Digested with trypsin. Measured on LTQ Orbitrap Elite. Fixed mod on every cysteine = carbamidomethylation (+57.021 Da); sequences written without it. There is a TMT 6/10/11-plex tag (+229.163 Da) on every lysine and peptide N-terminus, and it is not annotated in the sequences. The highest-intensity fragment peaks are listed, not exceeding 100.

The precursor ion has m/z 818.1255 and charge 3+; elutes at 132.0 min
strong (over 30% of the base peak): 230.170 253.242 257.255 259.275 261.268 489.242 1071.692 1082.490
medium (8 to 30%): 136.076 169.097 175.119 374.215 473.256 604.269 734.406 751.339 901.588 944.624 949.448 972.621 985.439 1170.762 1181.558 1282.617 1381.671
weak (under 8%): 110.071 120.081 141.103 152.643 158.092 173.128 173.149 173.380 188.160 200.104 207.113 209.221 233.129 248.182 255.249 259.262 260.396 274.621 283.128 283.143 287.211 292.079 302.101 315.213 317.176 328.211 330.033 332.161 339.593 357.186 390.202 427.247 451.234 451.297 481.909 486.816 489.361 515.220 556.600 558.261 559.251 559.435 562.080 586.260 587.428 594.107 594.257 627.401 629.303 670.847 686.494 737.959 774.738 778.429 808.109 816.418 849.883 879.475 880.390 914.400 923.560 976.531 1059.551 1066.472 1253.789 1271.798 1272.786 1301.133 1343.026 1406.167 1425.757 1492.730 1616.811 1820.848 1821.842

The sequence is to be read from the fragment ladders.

Neutral mass 2451.355 Da (precursor m/z 818.1255, 3+).

We read the y series from the C-terminus, starting from water plus a proton (19.018):
y1 175.119: +156.101 = R
y3 374.215: +199.096 = a gap that may be A + Q (this step gives no order)
y4 489.242: +115.027 = D
y5 604.269: +115.027 = maybe D
y6 751.339: +147.070 = F
y7 914.400: +163.061 = Y
y8 985.439: +71.039 = A
y9 1082.490: +97.051 = P
y10 1181.558: +99.068 = V
y11 1282.617: +101.059 = T
y12 1381.671: +99.054 = V
What is left from the last y ion to MH+: 1070.69 = a gap, not read here

Series: b; read from: N-terminus; start: a proton (1.007):
b1 587.428: +586.421 = K(+229.16) with the terminal +229.16
b2 686.494: +99.066 = V
b4 901.588: +215.094 = a gap that may be N + T, or Q + S (this step gives no order)
b5 972.621: +71.033 = A
b6 1071.692: +99.071 = V
b7 1170.762: +99.070 = V
b8 1271.798: +101.036 = T

Reading, N- to C-terminus: KV<215.094>AVVTVPAYF<115.027>D<199.096>R (unresolved stretches are given as masses).

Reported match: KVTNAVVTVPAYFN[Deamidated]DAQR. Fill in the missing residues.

TN weighs 215.091, for the gap of 215.094.
N[Deamidated] weighs 115.027, for the gap of 115.027.
AQ weighs 199.096, for the gap of 199.096.
The whole peptide comes to 2451.353 Da, against 2451.355 measured.

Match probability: 99%
Interpreted peaks: 120.081 is immonium F; 136.076 is immonium Y; 141.103 is int. PA-CO; 158.092 is y_1-NH3+; 169.097 is int. PA; 175.119 is y_1+; 200.104 is int. AQ; 230.170 is tag ion; 302.101 is int. N[Deamidated]DA; 332.161 is int. PAY; 357.186 is y_3-NH3+; 374.215 is y_3+; 451.297 is b_4++; 486.816 is b_5++; 489.242 is y_4+; 559.435 is a_1+; 586.260 is y_5-H2O+; 587.428 is b_1+; 594.257 is int. PAYFN[Deamidated]; 604.269 is y_5+; 627.401 is b_8-H2O++; 686.494 is b_2+; 751.339 is y_6+; 901.588 is b_4+; 914.400 is y_7+; 944.624 is a_5+; 972.621 is b_5+; 985.439 is y_8+; 1071.692 is b_6+; 1082.490 is y_9+; 1170.762 is b_7+; 1181.558 is y_10+; 1253.789 is b_8-H2O+; 1271.798 is b_8+; 1282.617 is y_11+; 1381.671 is y_12+